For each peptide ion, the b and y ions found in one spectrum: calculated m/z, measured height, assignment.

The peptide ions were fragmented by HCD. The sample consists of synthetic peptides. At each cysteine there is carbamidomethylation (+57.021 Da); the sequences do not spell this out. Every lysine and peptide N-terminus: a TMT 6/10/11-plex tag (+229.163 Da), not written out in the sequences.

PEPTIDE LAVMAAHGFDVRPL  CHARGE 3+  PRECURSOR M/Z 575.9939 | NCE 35
229.155, 0.22 y2 | 343.254, 0.12 b1 | 385.256, 0.07 y3 | 414.291, 0.23 b2 | 462.270, 0.17 b7++ | 470.754, 0.41 y8++ | 484.324, 1.00 y4 | 490.781, 0.16 b8++ | 506.272, 0.05 y9++ | 513.360, 0.61 b3 |
599.351, 0.11 y5 | 621.829, 0.21 b10++ | 644.400, 0.64 b4 | 656.845, 0.19 y12++ | 715.437, 0.75 b5 | 746.420, 0.19 y6 | 786.474, 0.84 b6 | 803.441, 0.90 y7 | 940.500, 0.23 y8 | 1011.537, 0.06 y9

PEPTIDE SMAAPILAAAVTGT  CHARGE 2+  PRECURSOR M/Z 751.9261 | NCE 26
278.135, 0.18 y3 | 377.203, 0.09 y4 | 448.240, 0.09 y5 | 590.314, 0.45 y7 | 800.454, 0.64 b6 | 913.538, 0.45 y10 | 984.572, 0.55 y11 | 1055.609, 0.55 y12 | 1126.649, 1.00 b10 | 1225.718, 0.73 b11 |
1326.765, 0.09 b12

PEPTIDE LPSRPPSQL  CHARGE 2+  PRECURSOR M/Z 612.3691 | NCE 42
132.102, 0.03 y1 | 260.160, 0.03 y2 | 343.254, 1.00 b1 | 347.193, 0.03 y3 | 440.307, 0.02 b2 | 444.245, 0.13 y4 | 482.793, 0.03 b7++ | 541.298, 0.85 y5 | 546.822, 0.02 b8++ | 683.440, 0.02 b4 |
697.399, 0.02 y6 | 784.431, 0.04 y7 | 881.484, 0.75 y8

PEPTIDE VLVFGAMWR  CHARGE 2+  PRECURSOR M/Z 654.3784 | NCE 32
175.119, 0.64 y1 | 329.239, 0.83 b1 | 361.198, 0.05 y2 | 442.323, 0.55 b2 | 541.391, 0.42 b3 | 620.297, 0.19 y5 | 688.460, 0.22 b4 | 745.481, 0.20 b5 | 767.366, 0.36 y6 | 816.518, 0.61 b6 |
866.434, 0.42 y7 | 947.559, 0.63 b7 | 979.518, 1.00 y8 | 1133.638, 0.17 b8

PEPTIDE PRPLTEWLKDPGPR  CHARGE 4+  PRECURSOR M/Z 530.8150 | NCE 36
175.119, 0.03 y1 | 426.246, 0.66 y4 | 462.279, 0.03 b6++ | 527.329, 0.02 b9+++ | 555.319, 0.02 b7++ | 565.671, 1.00 b10+++ | 617.029, 0.02 b12+++ | 714.396, 0.01 y10++ | 770.938, 0.06 y11++

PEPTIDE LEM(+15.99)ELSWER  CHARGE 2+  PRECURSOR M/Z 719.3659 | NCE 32
175.119, 1.00 y1 | 304.162, 0.06 y2 | 343.254, 0.55 b1 | 472.297, 0.44 b2 | 490.241, 0.10 y3 | 577.273, 0.14 y4 | 619.332, 0.05 b3 | 690.357, 0.40 y5 | 748.375, 0.20 b4 | 819.400, 0.15 y6 |
861.459, 0.15 b5 | 948.491, 0.23 b6 | 966.435, 0.05 y7 | 1095.478, 0.10 y8 | 1134.570, 0.07 b7 | 1263.613, 0.10 b8

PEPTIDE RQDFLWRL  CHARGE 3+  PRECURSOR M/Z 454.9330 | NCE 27
132.102, 0.02 y1 | 193.639, 0.03 b1++ | 257.669, 0.01 b2++ | 288.203, 0.02 y2 | 294.187, 0.02 y4++ | 315.182, 1.00 b3++ | 388.716, 0.03 b4++ | 445.258, 0.10 b5++ | 474.282, 0.16 y3 | 538.298, 0.07 b6++ |
587.366, 0.10 y4 | 734.435, 0.29 y5 | 849.462, 0.01 y6 | 977.520, 0.01 y7

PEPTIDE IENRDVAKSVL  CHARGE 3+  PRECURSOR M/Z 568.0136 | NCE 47
132.102, 0.11 y1 | 231.170, 0.34 y2 | 343.254, 1.00 b1 | 371.724, 0.16 b4++ | 429.238, 0.77 b5++ | 472.297, 0.94 b2 | 478.772, 0.11 b6++ | 514.290, 0.11 b7++ | 558.851, 0.02 y8++ | 586.340, 0.34 b3 |
615.872, 0.23 y9++ | 675.460, 0.19 y4 | 680.393, 0.06 y10++ | 692.919, 0.04 b8++ | 742.441, 0.04 b4 | 746.497, 0.25 y5 | 845.566, 0.10 y6 | 857.468, 0.11 b5 | 956.536, 0.03 b6 | 960.593, 0.08 y7 |
1027.573, 0.18 b7

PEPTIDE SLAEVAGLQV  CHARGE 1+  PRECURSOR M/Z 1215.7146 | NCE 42
317.202, 0.67 b1 | 430.286, 0.57 b2 | 501.323, 0.68 b3 | 630.366, 1.00 b4 | 729.434, 0.21 b5 | 800.472, 0.11 b6 | 857.493, 0.10 b7

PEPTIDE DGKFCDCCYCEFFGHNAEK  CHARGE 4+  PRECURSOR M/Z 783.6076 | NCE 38
345.197, 0.26 b1 | 376.276, 0.58 y1 | 380.242, 0.06 b3++ | 414.232, 0.35 y5++ | 442.743, 0.16 y6++ | 453.776, 0.12 b4++ | 505.318, 0.45 y2 | 516.277, 0.09 y7++ | 533.791, 0.10 b5++ | 576.355, 0.69 y3 |
589.811, 0.08 y8++ | 591.305, 0.61 b6++ | 671.320, 0.21 b7++ | 690.398, 1.00 y4 | 734.348, 0.03 y10++ | 751.336, 0.41 b8++ | 759.477, 0.04 b3 | 814.677, 0.06 b15+++ | 827.457, 0.15 y5 | 832.867, 0.34 b9++ |
852.692, 0.10 b16+++ | 884.479, 0.29 y6 | 906.545, 0.05 b4 | 912.883, 0.26 b10++ | 975.910, 0.04 y13++ | 977.404, 0.66 b11++ | 1031.547, 0.09 y7 | 1050.938, 0.28 b12++ | 1124.472, 0.09 b13++ | 1152.983, 0.09 b14++ |
1181.603, 0.04 b6